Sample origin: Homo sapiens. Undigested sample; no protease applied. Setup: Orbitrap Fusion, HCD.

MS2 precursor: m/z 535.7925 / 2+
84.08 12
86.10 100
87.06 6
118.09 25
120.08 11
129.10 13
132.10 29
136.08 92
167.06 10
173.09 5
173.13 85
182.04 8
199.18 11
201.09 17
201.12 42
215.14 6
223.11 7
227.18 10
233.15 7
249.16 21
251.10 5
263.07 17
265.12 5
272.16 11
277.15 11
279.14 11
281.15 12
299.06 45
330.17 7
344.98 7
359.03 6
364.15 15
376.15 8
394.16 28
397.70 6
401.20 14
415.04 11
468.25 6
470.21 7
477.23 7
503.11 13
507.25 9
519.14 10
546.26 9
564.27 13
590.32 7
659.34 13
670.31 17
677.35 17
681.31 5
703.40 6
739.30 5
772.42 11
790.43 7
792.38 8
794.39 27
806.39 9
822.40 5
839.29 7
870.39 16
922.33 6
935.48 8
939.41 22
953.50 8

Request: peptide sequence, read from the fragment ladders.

Precursor m/z 535.7925 at 2+ works out to 1069.570 Da neutral mass.

b-ion ladder, read starting at the N-terminus, from a single proton (1.007):
b2 227.18: +226.17 = tentatively L/I + L/I
b ion 590.32: +363.14 = a gap, left open
b ion 703.40: +113.08 = L/I
b ion 790.43: +87.03 = S
b ion 953.50: +163.07 = Y
Beyond the last b ion, up to the whole peptide (MH+, less water): 99.07 = V

Together the steps give [226.17][363.14]LSYV, with each open stretch written as its mass. Leu and Ile weigh the same, so both are written L.

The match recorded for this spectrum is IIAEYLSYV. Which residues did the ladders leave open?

226.17 = II (calculated 226.168)
363.14 = AEY (calculated 363.143)
The peptide's calculated mass is 1069.570 Da.

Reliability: 0.99
What each peak is: 86.10 imm(L/I), 118.09 y1, 136.08 imm(Y), 199.18 a2, 227.18 b2, 281.15 y2, 364.15 int. AEY, 477.23 int. IAEY, 590.32 b5, 703.40 b6, 772.42 b7-H2O, 790.43 b7, 935.48 b8-H2O, 953.50 b8